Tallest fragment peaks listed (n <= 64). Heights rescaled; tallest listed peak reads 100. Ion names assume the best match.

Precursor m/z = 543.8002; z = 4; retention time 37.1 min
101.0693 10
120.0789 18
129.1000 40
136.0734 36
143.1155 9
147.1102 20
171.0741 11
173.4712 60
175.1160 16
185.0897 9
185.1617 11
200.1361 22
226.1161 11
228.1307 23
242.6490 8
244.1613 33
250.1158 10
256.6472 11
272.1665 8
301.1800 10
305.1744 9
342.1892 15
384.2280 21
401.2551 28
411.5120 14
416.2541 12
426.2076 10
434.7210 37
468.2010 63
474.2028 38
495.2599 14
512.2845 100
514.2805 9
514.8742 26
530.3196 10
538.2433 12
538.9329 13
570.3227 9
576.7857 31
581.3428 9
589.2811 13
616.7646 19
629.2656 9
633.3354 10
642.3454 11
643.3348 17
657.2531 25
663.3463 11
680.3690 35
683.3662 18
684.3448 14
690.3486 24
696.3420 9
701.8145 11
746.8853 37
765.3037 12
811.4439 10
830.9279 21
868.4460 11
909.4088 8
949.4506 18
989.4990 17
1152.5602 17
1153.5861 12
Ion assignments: 147.1102: y1 +K, 244.1613: y2 +P, 530.3196: y5 +TGK, 989.4990: y9, 495.2599: y9 2+, 1152.5602: y10 +Y, 576.7857: y10 2+, 633.3354: y11 2+ +I, 690.3486: y12 2+ +N, 746.8853: y13 2+ +I, 830.9279: y15 2+ +PA, 384.2280: b3 +RLN, 512.2845: b4 +Q, 256.6472: b4 2+, 305.1744: b5 2+ +P, 680.3690: b6 +A, 129.1000: y1-H2O, 663.3463: b6-NH3, 101.0693: imm(Q), 136.0734: imm(Y)
Call: RLNQPAINIYTDKDTGKPK
How sure: very high
Other contenders: n/a
Modifications: none
Formula: C95H158N28O30
Monoisotopic mass: 2171.1699 Da
Precursor mass error: +0.8 ppm
Explained intensity: 41%
Bond coverage: 11 of 18
Order not fixed by the main ion series: R1-N3, T11-D14, T15-K17

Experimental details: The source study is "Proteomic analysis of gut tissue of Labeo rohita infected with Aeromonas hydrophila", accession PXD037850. In terms of species, the sample is from Labeo rohita. Protein digestion was performed with trypsin. Setup: Orbitrap Fusion, HCD.